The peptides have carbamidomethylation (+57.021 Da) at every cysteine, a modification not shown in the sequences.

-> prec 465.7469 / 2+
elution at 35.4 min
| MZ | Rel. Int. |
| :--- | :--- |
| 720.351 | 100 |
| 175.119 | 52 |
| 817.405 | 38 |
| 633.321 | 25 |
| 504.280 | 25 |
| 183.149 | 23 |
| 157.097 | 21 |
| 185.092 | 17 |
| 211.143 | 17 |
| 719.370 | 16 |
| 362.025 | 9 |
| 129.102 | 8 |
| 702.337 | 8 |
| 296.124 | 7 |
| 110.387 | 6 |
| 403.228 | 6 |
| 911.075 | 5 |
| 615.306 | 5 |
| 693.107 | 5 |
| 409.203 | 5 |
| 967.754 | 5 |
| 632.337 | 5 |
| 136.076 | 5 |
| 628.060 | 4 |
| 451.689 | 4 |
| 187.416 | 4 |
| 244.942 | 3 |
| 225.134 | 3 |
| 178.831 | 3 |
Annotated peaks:
175.12,y1+
403.23,y3+
504.28,y4+
633.32,y5+
720.35,y6+
817.41,y7+
409.20,y7++
211.14,b2+
615.31,y5-H2O+
702.34,y6-H2O+
183.15,a2+
157.10,internal-PS-CO
185.09,internal-PS
Leading candidate: IPSETLN(+0.98)R
Certainty: 99%
Mods: deamidation on N7
Elemental formula: C39H67N11O15
Theoretical neutral mass: 929.4818 Da
Source protein: Transforming growth factor-beta-induced protein ig-h3 (TGFBI, Q15582)
Position in protein: 288-295
Protein's organism: Homo sapiens
Neutral mass: 929.479 Da
Residues the ladder does not order: L6-N7

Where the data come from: This one is from Homo sapiens. Protease for the digest: trypsin. Ions fragmented via HCD.